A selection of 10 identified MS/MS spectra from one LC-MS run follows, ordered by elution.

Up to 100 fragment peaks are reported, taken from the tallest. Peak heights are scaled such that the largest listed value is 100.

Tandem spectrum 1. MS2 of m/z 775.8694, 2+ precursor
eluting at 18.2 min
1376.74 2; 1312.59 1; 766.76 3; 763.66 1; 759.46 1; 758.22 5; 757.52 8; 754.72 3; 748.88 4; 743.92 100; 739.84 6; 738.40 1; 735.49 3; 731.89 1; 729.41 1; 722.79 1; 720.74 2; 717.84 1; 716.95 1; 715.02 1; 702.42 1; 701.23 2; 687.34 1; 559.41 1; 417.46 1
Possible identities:
1) [TMT6plex]-EAEQM[Oxidation]GNELER, 0.90
Peak annotations: 1376.74 [b(10)]

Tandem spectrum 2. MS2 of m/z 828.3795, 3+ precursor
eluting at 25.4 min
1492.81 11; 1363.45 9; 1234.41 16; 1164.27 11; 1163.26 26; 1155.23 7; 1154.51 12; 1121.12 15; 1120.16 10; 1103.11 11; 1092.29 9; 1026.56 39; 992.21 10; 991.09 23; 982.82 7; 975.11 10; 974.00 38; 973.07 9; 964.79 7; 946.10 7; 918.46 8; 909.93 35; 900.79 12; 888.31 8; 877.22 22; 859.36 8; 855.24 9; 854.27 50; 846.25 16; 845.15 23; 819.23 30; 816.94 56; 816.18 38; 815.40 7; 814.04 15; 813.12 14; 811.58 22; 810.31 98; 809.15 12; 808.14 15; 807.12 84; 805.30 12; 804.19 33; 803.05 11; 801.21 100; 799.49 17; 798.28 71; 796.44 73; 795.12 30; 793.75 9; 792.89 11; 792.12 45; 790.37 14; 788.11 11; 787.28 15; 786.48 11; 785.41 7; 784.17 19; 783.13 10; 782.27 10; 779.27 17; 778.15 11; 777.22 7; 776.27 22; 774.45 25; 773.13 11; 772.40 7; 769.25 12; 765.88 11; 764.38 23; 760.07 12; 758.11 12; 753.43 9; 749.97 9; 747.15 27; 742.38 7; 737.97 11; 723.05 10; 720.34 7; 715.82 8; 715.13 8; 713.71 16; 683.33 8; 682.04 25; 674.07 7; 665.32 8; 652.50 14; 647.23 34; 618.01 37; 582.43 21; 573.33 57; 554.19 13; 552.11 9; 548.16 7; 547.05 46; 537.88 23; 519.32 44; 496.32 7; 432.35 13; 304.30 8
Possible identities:
1) [Acetyl]-M[Oxidation]K[TMT6plex]PAM[Oxidation]ETAAEENTEQSQER, 0.99
Peak annotations: 519.32 [a(2) or y(4)], 547.05 [b(2) or b(7) 2+], 582.43 [b(8) 2+], 618.01 [b(9) 2+], 647.23 [y(5)], 682.04 [b(10) 2+], 715.13 [b(4)], 747.15 [y(13) 2+ or b(11) 2+], 758.11 [y(6)-H2O], 776.27 [y(6)], 777.22 [y(6) 13C], 804.19 [b(12) 2+], 811.58 [y(14) 2+], 854.27 [b(13) 2+], 877.22 [y(7)], 909.93 [b(14)-H2O 2+], 974.00 [b(15)-H2O 2+], 982.82 [b(15) 2+], 1026.56 [b(16) 2+], 1092.29 [b(7)], 1120.16 [y(9)], 1155.23 [b(18) 2+], 1163.26 [b(8)], 1164.27 [b(8) 13C], 1234.41 [b(9)], 1363.45 [b(10)]

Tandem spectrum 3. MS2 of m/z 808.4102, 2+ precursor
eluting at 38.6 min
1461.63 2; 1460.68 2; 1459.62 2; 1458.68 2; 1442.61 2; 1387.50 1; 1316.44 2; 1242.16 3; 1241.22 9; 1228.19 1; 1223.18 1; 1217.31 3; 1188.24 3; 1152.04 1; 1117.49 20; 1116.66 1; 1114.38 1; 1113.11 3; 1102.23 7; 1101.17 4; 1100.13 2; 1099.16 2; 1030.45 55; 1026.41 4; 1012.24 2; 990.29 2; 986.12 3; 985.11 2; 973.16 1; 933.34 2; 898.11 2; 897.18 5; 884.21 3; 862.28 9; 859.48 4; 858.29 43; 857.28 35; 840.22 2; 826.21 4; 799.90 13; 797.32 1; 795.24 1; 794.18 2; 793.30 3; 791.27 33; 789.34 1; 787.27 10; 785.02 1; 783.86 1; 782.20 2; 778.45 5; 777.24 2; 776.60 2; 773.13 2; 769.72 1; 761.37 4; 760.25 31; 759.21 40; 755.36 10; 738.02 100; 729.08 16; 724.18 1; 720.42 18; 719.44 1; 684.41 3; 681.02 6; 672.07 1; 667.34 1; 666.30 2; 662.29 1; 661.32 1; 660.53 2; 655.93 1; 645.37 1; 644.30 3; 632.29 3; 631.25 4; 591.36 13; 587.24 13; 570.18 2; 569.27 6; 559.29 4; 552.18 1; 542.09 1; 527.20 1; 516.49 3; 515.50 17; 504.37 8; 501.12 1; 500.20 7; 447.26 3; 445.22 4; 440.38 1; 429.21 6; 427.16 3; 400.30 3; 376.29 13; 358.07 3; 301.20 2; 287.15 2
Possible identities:
1) [TMT6plex]-AVDEDPENQTLR, 0.99
Peak annotations: 301.20 [b(1)], 400.30 [b(2)], 429.21 [y(7) 2+], 500.20 [y(4)-NH3], 501.12 [y(4)-NH3 13C], 631.25 [y(5)], 644.30 [b(4)], 645.37 [b(4) 13C], 759.21 [b(5)], 760.25 [y(6)], 761.37 [y(6) 13C], 840.22 [y(7)-NH3], 857.28 [y(7)]

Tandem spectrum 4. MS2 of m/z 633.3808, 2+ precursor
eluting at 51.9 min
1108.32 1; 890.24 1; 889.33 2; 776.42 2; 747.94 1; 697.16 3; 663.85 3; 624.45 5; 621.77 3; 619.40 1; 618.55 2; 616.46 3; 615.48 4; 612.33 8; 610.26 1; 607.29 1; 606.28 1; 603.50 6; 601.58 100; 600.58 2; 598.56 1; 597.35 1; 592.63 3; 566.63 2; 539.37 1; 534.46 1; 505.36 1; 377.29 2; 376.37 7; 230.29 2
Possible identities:
1) [TMT6plex]-M[Oxidation]ILASEK[TMT6plex], 0.90
Peak annotations: 376.37 [y(1)], 592.63 [y(3)], 603.50 [b(3)], 624.45 [precursor-H2O 2+]

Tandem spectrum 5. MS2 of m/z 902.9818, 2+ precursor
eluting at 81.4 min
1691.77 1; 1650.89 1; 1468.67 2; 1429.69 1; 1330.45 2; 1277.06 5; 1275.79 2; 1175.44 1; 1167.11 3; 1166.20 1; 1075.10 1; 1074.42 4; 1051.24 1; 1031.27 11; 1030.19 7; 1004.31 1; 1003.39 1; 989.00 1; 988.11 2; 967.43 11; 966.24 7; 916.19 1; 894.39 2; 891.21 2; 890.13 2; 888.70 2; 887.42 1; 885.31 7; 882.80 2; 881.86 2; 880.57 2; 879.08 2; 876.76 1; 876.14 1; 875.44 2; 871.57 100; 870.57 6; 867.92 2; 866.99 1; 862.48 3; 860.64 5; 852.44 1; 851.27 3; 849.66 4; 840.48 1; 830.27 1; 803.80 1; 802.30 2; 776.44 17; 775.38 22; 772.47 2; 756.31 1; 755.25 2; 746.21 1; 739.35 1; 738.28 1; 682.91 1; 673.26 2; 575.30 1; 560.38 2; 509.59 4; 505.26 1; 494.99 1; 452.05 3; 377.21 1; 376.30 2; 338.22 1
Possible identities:
1) [TMT6plex]-M[Oxidation]VYYLDPSSQK[TMT6plex], 0.90
Peak annotations: 775.38 [y(5)]

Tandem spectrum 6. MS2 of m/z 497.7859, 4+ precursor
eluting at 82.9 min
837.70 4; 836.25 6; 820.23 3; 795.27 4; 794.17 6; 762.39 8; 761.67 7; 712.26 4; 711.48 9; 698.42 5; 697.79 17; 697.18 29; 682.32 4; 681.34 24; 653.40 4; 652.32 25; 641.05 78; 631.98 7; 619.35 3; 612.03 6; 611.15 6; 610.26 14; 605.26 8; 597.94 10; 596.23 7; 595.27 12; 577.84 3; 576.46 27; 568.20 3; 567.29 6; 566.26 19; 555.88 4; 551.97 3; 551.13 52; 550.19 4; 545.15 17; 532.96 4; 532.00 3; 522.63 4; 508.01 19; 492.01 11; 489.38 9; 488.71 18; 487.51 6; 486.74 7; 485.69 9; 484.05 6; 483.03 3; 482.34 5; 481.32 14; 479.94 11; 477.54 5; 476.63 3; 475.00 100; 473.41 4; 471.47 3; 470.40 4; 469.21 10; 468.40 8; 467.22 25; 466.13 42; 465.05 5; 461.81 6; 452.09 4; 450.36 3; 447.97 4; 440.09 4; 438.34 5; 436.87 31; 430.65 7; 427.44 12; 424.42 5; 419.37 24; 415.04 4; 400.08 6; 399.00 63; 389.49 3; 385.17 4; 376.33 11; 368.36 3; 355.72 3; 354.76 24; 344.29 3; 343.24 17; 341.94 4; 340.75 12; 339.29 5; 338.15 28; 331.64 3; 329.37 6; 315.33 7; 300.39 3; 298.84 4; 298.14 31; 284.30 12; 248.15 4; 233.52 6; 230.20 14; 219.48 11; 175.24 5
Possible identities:
1) [TMT6plex]-VHELEK[TMT6plex]LDVEYR, 0.99
Peak annotations: 298.14 [b(3) 2+], 338.15 [y(2)], 354.76 [b(4) 2+], 399.00 [b(6) 3+], 419.37 [b(5) 2+], 436.87 [b(7) 3+], 466.13 [b(2)], 467.22 [y(3)], 468.40 [y(3) 13C], 475.00 [b(8) 3+], 551.13 [b(10) 3+], 566.26 [y(4)], 576.46 [y(7) 2+], 595.27 [b(3)], 597.94 [b(6) 2+], 641.05 [y(8) 2+], 681.34 [y(5)], 682.32 [y(5) 13C]

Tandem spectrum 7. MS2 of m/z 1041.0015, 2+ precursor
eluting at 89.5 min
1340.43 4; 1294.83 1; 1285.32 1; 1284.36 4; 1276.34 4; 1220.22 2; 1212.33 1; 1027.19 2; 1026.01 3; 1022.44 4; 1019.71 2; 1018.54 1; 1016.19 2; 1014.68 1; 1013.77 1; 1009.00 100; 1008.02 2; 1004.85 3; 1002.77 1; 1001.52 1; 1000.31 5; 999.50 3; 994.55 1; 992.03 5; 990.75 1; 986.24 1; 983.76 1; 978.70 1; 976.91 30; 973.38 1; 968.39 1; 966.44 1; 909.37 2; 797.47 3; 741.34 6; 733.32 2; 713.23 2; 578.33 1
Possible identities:
1) [TMT6plex]-FSGGYPALM[Oxidation]DC[Carbamidomethyl]M[Oxidation]NK[TMT6plex], 0.90
Peak annotations: 713.23 [a(5)], 741.34 [b(5)], 797.47 [y(4)], 1022.44 [b(8)], 1284.36 [b(10)], 1285.32 [b(10) 13C], 1340.43 [y(9)]

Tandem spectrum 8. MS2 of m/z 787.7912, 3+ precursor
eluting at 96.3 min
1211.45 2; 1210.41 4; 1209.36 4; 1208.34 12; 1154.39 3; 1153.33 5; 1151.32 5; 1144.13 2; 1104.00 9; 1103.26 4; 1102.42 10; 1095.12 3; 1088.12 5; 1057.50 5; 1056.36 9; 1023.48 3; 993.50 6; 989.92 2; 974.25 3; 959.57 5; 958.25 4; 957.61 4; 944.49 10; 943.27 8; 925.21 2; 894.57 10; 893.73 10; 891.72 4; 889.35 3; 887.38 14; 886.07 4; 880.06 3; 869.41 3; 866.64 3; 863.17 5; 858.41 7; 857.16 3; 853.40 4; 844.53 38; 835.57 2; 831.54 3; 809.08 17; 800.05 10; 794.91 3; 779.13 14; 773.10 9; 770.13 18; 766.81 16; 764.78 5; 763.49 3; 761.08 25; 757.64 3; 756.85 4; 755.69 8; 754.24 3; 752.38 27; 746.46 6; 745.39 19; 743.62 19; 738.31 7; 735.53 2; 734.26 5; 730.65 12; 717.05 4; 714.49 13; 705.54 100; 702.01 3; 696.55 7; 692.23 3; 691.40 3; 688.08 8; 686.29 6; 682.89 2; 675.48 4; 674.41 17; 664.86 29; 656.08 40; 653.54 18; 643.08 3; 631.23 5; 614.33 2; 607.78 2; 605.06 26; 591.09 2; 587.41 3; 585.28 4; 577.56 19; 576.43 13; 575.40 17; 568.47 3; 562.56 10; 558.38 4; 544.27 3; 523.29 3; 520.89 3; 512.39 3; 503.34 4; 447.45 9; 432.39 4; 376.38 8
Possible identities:
1) [TMT6plex]-K[TMT6plex]FEC[Carbamidomethyl]QGPPTLAVQAK[TMT6plex], 0.99
Peak annotations: 376.38 [y(1)], 447.45 [y(2)], 575.40 [y(3)], 577.56 [y(9) 2+], 587.41 [b(1)], 605.06 [b(6) 2+], 653.54 [b(7) 2+], 674.41 [y(4)], 675.48 [y(4) 13C], 745.39 [y(5)], 746.46 [y(5) 13C], 752.38 [b(9) 2+], 800.05 [b(10)-H2O 2+], 809.08 [b(10) 2+], 844.53 [b(11) 2+], 959.57 [y(7)], 1023.48 [b(4)]

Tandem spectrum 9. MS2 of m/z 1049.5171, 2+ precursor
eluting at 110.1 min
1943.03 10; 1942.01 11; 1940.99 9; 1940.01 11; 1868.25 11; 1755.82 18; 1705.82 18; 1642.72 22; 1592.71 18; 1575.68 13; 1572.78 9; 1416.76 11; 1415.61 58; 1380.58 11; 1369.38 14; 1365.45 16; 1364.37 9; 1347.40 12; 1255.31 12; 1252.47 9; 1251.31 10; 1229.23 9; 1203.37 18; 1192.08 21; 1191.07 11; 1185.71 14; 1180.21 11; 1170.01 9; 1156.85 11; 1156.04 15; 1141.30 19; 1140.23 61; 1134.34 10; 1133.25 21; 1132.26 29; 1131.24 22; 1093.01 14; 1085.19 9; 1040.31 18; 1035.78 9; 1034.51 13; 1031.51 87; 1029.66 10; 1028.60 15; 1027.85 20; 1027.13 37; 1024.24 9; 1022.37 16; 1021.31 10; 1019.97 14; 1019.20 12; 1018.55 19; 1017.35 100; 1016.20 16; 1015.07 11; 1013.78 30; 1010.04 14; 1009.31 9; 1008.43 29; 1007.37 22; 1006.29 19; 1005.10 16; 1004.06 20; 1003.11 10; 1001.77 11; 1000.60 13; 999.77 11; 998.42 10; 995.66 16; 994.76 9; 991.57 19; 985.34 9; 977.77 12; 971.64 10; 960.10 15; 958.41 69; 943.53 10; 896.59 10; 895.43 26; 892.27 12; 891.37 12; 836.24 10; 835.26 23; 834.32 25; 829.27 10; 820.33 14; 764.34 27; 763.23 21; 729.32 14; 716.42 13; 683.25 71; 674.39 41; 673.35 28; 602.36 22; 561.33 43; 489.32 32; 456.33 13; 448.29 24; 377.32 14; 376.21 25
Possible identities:
1) [TMT6plex]-LLGSENDTGSPDFYTPR, 0.90
Peak annotations: 456.33 [b(2)], 683.25 [y(5)], 729.32 [b(5)], 895.43 [y(7)], 896.59 [y(7) 13C], 958.41 [b(7)], 1022.37 [y(9)-NH3], 1031.51 [a(8)], 1040.31 [precursor-H2O 2+], 1415.61 [b(12)], 1416.76 [b(12) 13C], 1642.72 [y(15)], 1755.82 [y(16)]

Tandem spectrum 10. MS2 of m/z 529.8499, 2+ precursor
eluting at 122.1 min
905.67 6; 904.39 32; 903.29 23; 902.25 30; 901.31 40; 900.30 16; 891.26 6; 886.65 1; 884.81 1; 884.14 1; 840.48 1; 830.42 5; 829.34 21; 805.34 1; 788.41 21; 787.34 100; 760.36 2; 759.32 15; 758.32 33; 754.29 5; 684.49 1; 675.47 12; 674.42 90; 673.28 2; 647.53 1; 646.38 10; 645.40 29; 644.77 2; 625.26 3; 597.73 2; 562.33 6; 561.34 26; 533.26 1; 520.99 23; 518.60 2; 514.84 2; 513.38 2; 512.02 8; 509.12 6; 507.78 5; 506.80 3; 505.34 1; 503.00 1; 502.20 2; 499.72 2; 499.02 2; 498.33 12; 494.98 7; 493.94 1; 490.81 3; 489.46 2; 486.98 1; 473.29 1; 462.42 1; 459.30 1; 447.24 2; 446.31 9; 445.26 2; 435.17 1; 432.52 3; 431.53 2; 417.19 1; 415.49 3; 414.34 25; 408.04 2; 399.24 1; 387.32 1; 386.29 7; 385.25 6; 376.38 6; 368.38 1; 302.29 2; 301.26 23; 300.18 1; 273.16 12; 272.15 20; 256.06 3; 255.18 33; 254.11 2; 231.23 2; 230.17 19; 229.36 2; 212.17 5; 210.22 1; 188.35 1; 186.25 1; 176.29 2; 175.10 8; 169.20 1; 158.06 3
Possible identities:
1) [TMT6plex]-ALFLIPR, 0.99
Peak annotations: 158.06 [y(1)-NH3], 175.10 [y(1)], 254.11 [y(2)-H2O], 272.15 [y(2)], 301.26 [b(1)], 385.25 [y(3)], 386.29 [a(2)], 414.34 [b(2)], 415.49 [b(2) 13C], 498.33 [y(4)], 520.99 [precursor-H2O 2+], 561.34 [b(3)], 562.33 [b(3) 13C], 645.40 [y(5)], 646.38 [y(5) 13C], 674.42 [b(4)], 675.47 [b(4) 13C], 758.32 [y(6)], 759.32 [y(6) 13C], 787.34 [b(5)], 788.41 [b(5) 13C]

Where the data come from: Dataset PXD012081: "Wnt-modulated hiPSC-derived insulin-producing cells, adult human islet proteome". Sample species: Homo sapiens. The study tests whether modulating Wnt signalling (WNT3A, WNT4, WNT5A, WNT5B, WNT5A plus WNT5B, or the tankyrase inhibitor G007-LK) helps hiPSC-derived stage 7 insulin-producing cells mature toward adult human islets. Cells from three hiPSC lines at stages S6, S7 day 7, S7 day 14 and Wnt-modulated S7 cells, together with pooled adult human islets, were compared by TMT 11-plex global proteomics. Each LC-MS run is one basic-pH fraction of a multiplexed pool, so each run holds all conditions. Enzymatic digestion was performed using trypsin. Setup: Orbitrap Fusion, CID. The fragment scans are low resolution (about ±0.5 m/z).